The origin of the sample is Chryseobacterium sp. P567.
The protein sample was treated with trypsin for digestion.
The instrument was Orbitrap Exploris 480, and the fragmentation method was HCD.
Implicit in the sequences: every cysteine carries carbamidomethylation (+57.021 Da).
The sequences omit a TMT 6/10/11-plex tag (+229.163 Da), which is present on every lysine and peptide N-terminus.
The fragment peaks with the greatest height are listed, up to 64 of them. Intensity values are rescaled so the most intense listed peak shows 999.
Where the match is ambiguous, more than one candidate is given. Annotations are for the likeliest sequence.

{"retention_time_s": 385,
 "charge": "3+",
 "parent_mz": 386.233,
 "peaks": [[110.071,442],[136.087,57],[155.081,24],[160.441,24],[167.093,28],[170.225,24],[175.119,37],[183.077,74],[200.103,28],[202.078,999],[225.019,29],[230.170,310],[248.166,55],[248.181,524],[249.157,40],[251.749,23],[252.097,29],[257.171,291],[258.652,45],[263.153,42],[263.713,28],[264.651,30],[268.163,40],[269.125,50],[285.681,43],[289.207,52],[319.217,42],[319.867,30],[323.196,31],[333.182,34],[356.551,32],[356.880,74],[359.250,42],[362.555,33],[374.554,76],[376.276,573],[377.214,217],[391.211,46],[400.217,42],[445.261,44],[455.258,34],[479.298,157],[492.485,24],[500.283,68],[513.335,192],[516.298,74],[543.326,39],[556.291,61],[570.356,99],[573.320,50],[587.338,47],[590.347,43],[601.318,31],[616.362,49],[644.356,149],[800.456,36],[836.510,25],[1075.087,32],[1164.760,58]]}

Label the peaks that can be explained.
376.276 y1 +K
513.335 y2 +H
257.171 y2^2
570.356 y3 +G
285.681 y3^2
516.298 b3 +AQS
587.338 b4 +A
644.356 b5 +G
391.211 b6^2 +H
359.250 y1-17
616.362 a5
110.071 imm(H)
230.170 intact tag

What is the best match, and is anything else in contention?
AQSAGHK
Conf.: 85%